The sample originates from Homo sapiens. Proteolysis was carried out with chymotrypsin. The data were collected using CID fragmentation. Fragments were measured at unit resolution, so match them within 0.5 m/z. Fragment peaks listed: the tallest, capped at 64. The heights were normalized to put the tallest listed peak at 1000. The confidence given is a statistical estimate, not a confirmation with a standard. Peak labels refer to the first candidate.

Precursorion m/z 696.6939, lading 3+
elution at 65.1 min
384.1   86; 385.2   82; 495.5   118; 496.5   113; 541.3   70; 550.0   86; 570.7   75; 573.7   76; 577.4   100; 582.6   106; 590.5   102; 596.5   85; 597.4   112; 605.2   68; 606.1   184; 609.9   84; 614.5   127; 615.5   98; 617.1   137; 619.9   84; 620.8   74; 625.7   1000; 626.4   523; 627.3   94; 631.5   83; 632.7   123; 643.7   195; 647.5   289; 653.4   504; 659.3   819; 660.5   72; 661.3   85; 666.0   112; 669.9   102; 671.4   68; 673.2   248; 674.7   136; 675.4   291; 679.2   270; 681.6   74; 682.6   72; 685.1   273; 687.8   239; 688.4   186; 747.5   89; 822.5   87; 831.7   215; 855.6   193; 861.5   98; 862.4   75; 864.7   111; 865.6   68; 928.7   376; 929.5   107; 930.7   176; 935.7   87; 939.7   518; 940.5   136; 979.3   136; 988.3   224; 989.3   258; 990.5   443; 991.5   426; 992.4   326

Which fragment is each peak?
550.0 [b(10)++], 577.4 [y(5)], 614.5 [b(11)++], 659.3 [y(18)+++], 671.4 [b(12)++], 747.5 [y(7)], 831.7 [y(15)++], 861.5 [y(8)], 864.7 [b(16)++], 928.7 [b(17)++], 939.7 [y(17)++], 979.3 [b(18)++ or y(18)-H2O++], 988.3 [y(18)++], 990.5 [y(9)]

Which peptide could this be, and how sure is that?
1) LPSEGKMQQVENGLSEKTL	0.99

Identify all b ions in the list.
b10, b11, b12, b16 and b17.

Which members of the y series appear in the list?
y5, y7, y8, y9, y15, y17 and y18.